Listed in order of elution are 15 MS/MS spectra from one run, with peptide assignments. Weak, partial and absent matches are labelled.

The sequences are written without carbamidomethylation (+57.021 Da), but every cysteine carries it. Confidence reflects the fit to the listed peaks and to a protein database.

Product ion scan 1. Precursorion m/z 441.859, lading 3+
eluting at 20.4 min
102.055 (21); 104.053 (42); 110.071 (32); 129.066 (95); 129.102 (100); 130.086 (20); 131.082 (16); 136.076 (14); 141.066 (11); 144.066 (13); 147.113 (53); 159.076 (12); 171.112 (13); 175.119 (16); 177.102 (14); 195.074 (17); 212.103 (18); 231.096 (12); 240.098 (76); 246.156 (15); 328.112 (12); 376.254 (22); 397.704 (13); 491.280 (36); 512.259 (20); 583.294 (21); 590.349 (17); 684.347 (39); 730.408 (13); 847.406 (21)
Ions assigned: 175.119 = y1, 246.156 = y2, 512.259 = y4, 583.294 = y5, 684.347 = y6, 847.406 = y7, 102.055 = E immonium, 104.053 = M immonium, 110.071 = H immonium, 136.076 = Y immonium
Candidates:
1. MDTEYTAHEAR 99%
Calculated mass: 1322.5561 Da; Explained intensity: 29%; Residues whose order the peaks leave open: M1-E4, H8-E9

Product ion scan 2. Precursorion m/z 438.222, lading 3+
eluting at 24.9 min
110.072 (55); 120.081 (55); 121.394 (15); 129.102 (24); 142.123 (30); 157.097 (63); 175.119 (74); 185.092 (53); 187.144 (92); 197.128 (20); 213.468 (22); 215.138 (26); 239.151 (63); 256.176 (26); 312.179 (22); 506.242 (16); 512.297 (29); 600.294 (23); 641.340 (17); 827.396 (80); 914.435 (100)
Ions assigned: 175.119 = y1, 312.179 = y2, 512.297 = y4, 641.340 = y5, 827.396 = y7, 914.435 = y8, 506.242 = y9++, 600.294 = y11++, 215.138 = b2, 197.128 = b2-H2O, 187.144 = a2, 157.097 = internal-SP-CO, 185.092 = internal-SP, 110.072 = H immonium
Candidates:
1. LTSPSGEESLHR 99%
Calculated mass: 1311.6419 Da; Explained intensity: 74%; Residues whose order the peaks leave open: G6-E7, S9-L10

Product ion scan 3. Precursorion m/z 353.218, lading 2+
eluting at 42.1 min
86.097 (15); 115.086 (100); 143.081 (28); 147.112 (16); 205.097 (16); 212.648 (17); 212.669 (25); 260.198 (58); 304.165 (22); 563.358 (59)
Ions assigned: 147.112 = y1, 260.198 = y2, 563.358 = y5, 143.081 = b2, 115.086 = a2, 205.097 = internal-GF, 304.165 = internal-GFV, 86.097 = L/I immonium
Candidates:
1. AAGFVIK 98%
Calculated mass: 704.4221 Da; Explained intensity: 88%; Residues whose order the peaks leave open: G3-V5

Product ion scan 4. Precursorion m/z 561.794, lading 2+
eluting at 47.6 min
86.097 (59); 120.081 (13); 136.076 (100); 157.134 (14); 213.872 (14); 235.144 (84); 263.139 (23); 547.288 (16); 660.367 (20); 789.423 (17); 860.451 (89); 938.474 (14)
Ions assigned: 547.288 = y5, 660.367 = y6, 789.423 = y7, 860.451 = y8, 263.139 = b2, 235.144 = a2, 86.097 = L/I immonium, 136.076 = Y immonium
Candidates:
1. YVAELAEATR 90%
Calculated mass: 1121.5717 Da; Explained intensity: 88%; Residues whose order the peaks leave open: Y1-V2, A6-R10

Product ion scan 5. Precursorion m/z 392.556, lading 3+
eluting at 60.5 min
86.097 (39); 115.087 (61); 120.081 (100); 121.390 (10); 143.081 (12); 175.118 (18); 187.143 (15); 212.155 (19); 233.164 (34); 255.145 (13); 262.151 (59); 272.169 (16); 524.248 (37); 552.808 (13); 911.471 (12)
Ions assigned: 175.118 = y1, 272.169 = y2, 552.808 = y9++, 143.081 = b2, 255.145 = y2-NH3, 115.087 = a2, 86.097 = L/I immonium
Candidates:
1. AATLRDYLPR 90%
Calculated mass: 1174.6459 Da; Explained intensity: 38%; Residues whose order the peaks leave open: T3-L8

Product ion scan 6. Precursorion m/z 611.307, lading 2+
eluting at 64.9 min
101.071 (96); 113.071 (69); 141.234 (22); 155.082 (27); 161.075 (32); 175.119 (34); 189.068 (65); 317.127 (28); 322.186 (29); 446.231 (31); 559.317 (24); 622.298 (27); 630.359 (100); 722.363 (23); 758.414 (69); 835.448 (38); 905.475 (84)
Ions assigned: 175.119 = y1, 446.231 = y4, 559.317 = y5, 630.359 = y6, 758.414 = y7, 905.475 = y8, 189.068 = b2, 317.127 = b3, 161.075 = a2, 101.071 = Q immonium
Candidates:
1. GMQFQALAAER 99%
Calculated mass: 1220.5972 Da; Explained intensity: 71%; Residues whose order the peaks leave open: G1-M2, A8-E10

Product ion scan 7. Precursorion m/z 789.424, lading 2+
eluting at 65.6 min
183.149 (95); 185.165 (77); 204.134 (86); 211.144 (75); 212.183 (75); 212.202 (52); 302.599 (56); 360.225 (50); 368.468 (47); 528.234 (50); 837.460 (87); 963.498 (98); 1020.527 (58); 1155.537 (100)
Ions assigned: 204.134 = y2, 360.225 = y4, 963.498 = b9, 1020.527 = b10
Candidates:
1. RPSGSFIFAGPTGVGK 90%
Calculated mass: 1576.8362 Da; Explained intensity: 29%; Residues whose order the peaks leave open: R1-A9, P11-T12, G13-V14, G15-K16

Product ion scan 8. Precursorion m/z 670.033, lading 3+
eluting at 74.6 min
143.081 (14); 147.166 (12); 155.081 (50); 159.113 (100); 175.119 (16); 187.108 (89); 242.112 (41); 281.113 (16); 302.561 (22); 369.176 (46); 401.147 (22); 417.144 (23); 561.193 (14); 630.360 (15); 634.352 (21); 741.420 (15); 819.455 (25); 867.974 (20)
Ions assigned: 175.119 = y1, 630.360 = y5, 634.352 = y11++, 741.420 = y13++, 819.455 = y15++, 867.974 = y16++, 187.108 = b2, 159.113 = a2, 155.081 = internal-PG, 242.112 = internal-SPG, 369.176 = internal-PGVD
Candidates:
1. SVSPGVDVIAPLNEAEVRR 90%
Calculated mass: 2007.0749 Da; Explained intensity: 78%; Residues whose order the peaks leave open: S1-V2, G5-V6, D7-V8, I9-E14, A15-R18

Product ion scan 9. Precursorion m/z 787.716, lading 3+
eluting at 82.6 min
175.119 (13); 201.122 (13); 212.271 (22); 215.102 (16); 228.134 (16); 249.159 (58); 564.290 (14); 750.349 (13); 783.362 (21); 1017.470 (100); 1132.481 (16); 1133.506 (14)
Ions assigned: 175.119 = y1, 783.362 = y7, 1017.470 = y9, 1132.481 = y10, 215.102 = b2, 201.122 = internal-SI, 228.134 = internal-VQ
Candidates:
1. VDVQSIITSASQDPHSYEASAR 60%

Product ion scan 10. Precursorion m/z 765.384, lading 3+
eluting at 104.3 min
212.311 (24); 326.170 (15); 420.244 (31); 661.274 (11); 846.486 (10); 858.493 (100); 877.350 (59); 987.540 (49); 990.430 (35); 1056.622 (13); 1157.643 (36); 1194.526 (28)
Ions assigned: 420.244 = y4, 858.493 = y8, 987.540 = y9, 1157.643 = y11, 661.274 = b6, 877.350 = b8, 990.430 = b9, 1194.526 = b11, 326.170 = internal-PDL
Candidates:
1. TGHM[Oxidation]FASEIFGIEPDLITTAK 90%
Calculated mass: 2293.1300 Da; Explained intensity: 89%; Residues whose order the peaks leave open: T1-A6, S7-E8, P14-I17, T18-K21

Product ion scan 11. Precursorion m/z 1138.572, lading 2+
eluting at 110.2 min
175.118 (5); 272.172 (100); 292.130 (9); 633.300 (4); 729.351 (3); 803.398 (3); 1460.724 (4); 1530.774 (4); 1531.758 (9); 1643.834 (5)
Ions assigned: 175.118 = y1, 272.172 = y2, 803.398 = y7, 1530.774 = y14, 1643.834 = y15, 292.130 = b3, 633.300 = b6, 729.351 = b7-NH3
Candidates:
1. GAYQNVLATNEQIATMIADPR 90%
Calculated mass: 2275.1267 Da; Explained intensity: 91%; Residues whose order the peaks leave open: G1-Y3, Q4-V6, A8-A14, T15-D19

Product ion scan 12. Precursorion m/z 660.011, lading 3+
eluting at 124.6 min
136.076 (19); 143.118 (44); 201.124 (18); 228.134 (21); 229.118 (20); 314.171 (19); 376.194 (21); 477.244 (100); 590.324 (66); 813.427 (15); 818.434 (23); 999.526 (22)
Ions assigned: 376.194 = y3, 477.244 = y4, 590.324 = y5, 818.434 = y7, 314.171 = b3, 201.124 = internal-DI-CO, 228.134 = internal-VQ, 229.118 = internal-DI, 136.076 = Y immonium
Candidates:
1. ELAVQVYEDIDLLTSNR 90%
Calculated mass: 1977.0055 Da; Explained intensity: 79%; Residues whose order the peaks leave open: E1-A3, V4-I10, D11-L12, S15-R17

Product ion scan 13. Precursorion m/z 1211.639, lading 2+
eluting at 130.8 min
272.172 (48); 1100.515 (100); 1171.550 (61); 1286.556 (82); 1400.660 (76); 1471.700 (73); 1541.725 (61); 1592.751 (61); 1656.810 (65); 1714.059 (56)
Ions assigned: 272.172 = y2, 1100.515 = y10, 1171.550 = y11, 1286.556 = y12, 1541.725 = y15
Candidates:
1. LTILNVLNAAIDAPDEM[Oxidation]APTAPR 60%

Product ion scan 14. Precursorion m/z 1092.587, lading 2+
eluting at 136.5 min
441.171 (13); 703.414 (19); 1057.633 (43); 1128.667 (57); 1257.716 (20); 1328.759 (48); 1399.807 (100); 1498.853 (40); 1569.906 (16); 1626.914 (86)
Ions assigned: 703.414 = y6, 1057.633 = y10, 1128.667 = y11, 1257.716 = y12, 1328.759 = y13, 1399.807 = y14, 1498.853 = y15, 1569.906 = y16, 1626.914 = y17, 441.171 = b6-H2O
Candidates:
1. GGDAGTVGAVAAEAGIALSTLVQR 90%
Calculated mass: 2183.1546 Da; Explained intensity: 100%; Residues whose order the peaks leave open: G1-V7, G15-L18, S19-R24

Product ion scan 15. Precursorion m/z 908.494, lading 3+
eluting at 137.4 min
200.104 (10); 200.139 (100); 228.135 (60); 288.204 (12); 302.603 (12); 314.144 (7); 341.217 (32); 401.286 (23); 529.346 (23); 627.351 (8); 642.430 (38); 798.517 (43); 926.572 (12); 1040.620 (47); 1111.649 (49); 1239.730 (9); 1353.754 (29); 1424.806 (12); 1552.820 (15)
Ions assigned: 288.204 = y2, 401.286 = y3, 529.346 = y4, 642.430 = y5, 798.517 = y7, 926.572 = y8, 1040.620 = y9, 1111.649 = y10, 1239.730 = y11, 1353.754 = y12, 1424.806 = y13, 228.135 = b2, 341.217 = b3, 627.351 = b6, 200.139 = a2, 200.104 = internal-QA, 314.144 = internal-QAN
Candidates:
1. NILSQAGTAMLAQANQANQGVLQLLR 99%
Calculated mass: 2722.4548 Da; Explained intensity: 95%; Residues whose order the peaks leave open: N1-I2, S4-A6, G7-Q13, G20-V21, L25-R26

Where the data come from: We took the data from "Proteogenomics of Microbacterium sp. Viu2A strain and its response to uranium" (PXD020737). The analysed material came from Microbacterium sp. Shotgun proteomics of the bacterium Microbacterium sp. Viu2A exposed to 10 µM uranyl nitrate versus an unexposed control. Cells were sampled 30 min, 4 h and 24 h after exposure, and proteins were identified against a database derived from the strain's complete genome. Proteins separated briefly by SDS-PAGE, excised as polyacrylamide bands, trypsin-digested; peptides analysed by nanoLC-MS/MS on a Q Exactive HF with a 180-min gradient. Protein cleavage by trypsin. Acquired on Q Exactive HF.